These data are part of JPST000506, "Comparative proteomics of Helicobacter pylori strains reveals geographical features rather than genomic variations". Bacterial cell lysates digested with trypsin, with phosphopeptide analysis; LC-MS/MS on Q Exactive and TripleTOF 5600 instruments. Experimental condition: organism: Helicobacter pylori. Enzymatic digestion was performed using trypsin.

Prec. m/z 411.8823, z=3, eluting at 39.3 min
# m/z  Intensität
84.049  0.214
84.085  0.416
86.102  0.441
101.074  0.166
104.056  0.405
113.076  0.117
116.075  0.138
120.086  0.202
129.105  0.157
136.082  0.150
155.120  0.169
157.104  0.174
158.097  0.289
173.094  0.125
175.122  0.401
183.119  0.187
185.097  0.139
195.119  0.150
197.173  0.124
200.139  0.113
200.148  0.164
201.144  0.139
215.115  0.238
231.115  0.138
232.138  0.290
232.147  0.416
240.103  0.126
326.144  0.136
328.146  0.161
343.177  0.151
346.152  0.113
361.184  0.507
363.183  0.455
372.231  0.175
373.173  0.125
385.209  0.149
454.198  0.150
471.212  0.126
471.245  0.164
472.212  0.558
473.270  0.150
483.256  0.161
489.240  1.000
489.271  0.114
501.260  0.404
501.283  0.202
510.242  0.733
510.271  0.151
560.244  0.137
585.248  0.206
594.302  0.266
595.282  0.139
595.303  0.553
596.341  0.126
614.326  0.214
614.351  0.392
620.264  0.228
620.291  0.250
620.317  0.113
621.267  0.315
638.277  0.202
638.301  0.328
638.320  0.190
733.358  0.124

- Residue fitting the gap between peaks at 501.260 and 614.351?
  The gap equals 113.091 and corresponds to leucine or isoleucine (L/I), which has a residue mass of 113.084.

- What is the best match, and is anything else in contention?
  KTAAELMQEGR
Chance of being right: 99%

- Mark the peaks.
  y2 (232.138) | y3 (361.184) | y4 (489.240) | y5 (620.291) | y6 (733.358) | b4 (372.231) | b5 (501.260) | b6 (614.351) | y2-17 (215.115) | y3-18 (343.177) | y4-17 (472.212) | b5-18 (483.256) | b6-18 (596.341) | a5 (473.270) | int. TAAE (373.173) | int. AAEL (385.209) | imm M (104.056)

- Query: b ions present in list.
  b4, b5 and b6.

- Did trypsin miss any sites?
  Yes, 1; the enzyme did not cut after K1.

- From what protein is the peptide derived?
  Urease subunit alpha (ureA, P14916, Helicobacter pylori), residues 52 to 62.